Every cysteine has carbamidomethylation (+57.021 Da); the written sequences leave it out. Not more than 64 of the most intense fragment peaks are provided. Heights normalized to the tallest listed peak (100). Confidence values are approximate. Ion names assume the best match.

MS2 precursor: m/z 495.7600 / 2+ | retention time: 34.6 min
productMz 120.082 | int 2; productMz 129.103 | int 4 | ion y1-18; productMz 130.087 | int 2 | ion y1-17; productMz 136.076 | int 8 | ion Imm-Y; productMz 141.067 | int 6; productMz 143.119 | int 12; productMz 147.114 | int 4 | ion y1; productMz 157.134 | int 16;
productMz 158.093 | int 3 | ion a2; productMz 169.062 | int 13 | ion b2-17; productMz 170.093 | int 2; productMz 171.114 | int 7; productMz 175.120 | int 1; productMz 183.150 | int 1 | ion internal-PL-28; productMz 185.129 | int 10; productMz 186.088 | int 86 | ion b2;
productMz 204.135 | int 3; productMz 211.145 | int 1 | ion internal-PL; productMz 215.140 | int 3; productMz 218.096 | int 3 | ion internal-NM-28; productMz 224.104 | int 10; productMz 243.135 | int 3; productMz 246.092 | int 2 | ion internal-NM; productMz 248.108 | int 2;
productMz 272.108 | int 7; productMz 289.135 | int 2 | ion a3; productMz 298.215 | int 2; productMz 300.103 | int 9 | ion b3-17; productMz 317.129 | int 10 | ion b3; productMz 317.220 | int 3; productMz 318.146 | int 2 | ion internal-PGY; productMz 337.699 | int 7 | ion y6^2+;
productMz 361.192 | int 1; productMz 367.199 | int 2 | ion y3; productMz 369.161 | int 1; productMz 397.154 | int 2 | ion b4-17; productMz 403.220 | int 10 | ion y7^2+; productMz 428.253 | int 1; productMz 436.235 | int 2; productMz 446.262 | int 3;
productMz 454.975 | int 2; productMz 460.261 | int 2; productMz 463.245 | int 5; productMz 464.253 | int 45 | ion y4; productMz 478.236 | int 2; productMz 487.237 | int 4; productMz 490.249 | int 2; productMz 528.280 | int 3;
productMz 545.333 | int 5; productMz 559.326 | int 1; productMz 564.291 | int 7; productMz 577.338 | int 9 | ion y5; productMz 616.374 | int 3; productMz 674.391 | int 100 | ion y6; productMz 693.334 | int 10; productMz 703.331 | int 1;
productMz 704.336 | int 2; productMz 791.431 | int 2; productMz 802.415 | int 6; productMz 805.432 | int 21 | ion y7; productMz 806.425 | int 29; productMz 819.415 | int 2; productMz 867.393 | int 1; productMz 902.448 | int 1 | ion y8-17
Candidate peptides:
1) ANMPLPGYK 0.99
Calculated mass: 989.5004 Da
Error: +5.1 ppm
Matched intensity: 65%
Cleavages seen: 6 of 8
Protein match: Plastin-3 (PLS3, P13797)
Species: Homo sapiens
Order taken from the database: A1-N2, G7-Y8

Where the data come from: Derived from Homo sapiens. These are HCD spectra.